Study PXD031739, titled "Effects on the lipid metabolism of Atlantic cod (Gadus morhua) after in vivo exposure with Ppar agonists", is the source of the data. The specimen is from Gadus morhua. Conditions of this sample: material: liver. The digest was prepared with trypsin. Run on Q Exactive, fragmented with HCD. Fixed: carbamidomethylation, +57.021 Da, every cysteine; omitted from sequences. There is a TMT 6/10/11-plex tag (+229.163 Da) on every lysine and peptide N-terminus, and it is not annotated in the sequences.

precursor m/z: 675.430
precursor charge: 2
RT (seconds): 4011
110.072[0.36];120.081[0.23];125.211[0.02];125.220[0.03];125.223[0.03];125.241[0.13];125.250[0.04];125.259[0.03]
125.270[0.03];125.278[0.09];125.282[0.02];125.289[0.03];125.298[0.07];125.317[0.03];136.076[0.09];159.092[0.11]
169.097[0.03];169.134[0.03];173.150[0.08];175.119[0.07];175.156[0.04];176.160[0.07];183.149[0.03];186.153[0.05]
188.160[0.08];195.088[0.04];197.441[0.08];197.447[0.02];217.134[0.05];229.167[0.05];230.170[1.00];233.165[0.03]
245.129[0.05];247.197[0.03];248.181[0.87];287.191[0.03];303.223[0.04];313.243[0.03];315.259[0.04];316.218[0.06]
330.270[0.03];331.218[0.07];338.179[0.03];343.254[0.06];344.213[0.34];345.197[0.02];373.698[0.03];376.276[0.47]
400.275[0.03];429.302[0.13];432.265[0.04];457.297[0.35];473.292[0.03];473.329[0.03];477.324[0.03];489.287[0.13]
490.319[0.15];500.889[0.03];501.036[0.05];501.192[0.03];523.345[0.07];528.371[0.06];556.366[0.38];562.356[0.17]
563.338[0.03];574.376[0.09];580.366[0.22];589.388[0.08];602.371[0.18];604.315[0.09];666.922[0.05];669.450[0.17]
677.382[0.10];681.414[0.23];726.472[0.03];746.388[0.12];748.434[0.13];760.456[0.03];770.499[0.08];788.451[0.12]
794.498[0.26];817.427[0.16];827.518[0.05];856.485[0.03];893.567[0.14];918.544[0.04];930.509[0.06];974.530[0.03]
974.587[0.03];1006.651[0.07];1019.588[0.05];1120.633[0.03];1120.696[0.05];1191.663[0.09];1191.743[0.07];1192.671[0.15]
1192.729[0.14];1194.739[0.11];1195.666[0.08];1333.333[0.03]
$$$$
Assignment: NLVLTGFK
P(correct): 0.99
Cleavages seen: 7 of 7; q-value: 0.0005; Order not fixed by the main ion series: none
Marked peaks: 120.081 is imm. F, 230.170 is cleaved tag, 316.218 is a1, 344.213 is b1, 376.276 is y1, 429.302 is a2, 457.297 is b2, 523.345 is y2, 528.371 is a3, 556.366 is b3, 562.356 is y3-18, 563.338 is y3-17, 580.366 is y3, 666.922 is precursor-17^2, 669.450 is b4, 681.414 is y4, 770.499 is b5, 794.498 is y5, 827.518 is b6, 893.567 is y6, 974.587 is b7, 1006.651 is y7